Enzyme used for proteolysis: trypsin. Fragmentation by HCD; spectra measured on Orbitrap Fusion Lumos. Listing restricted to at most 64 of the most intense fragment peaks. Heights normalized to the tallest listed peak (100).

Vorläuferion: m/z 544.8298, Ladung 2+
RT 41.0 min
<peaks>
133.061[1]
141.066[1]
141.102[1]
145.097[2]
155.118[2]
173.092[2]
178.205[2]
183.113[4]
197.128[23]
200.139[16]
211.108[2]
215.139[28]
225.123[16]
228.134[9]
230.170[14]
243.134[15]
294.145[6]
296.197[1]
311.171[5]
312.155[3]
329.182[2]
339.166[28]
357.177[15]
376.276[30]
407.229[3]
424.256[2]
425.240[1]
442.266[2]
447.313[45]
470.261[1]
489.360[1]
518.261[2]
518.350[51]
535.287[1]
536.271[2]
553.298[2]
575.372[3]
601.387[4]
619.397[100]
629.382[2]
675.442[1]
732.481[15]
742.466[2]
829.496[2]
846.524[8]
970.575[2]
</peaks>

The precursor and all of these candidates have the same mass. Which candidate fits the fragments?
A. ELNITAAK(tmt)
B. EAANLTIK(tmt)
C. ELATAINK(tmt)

The answer is A. Count of matched b and y ions: 9 for A, 2 for B and 3 for C.

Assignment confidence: secure
Assigned peaks: 376.276 is y1+ | 447.313 is y2+ | 518.350 is y3+ | 619.397 is y4+ | 732.481 is y5+ | 846.524 is y6+ | 243.134 is b2+ | 357.177 is b3+ | 470.261 is b4+ | 601.387 is y4-H2O+ | 829.496 is y6-NH3+ | 225.123 is b2-H2O+ | 339.166 is b3-H2O+ | 553.298 is b5-H2O+ | 215.139 is a2+ | 329.182 is a3+ | 442.266 is a4+ | 145.097 is int(TA-CO) | 173.092 is int(TA) | 200.139 is int(LN-CO) | 228.134 is int(LN) | 230.170 is tag ion